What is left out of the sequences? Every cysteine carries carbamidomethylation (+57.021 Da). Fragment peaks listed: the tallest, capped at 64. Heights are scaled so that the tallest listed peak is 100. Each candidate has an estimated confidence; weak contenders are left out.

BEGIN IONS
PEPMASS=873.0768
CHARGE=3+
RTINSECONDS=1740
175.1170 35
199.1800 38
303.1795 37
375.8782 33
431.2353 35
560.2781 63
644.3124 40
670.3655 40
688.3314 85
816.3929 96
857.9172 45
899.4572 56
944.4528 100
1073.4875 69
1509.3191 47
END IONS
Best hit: LIGQEETQLQM(ox)EQEQQQEQQR [good, 90%]
Chemical formula: C105H173N33O43S
Error: -0.0 ppm
Explained intensity: 75%
Bond coverage: 9 of 20
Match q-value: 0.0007
Precursor neutral mass: 2616.209 Da
Peak labels: 175.1170 = y1; 199.1800 = a2; 303.1795 = y2; 431.2353 = y3; 560.2781 = y4; 688.3314 = y5; 816.3929 = y6; 899.4572 = b8; 944.4528 = y7; 1073.4875 = y8

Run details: organism=Drosophila melanogaster. Recorded for this sample: strain: S2 cells; material: nuclear extract; extract: immunoprecipitation eluate. Proteins were proteolysed with trypsin. The instrument in this experiment was Orbitrap Fusion Lumos.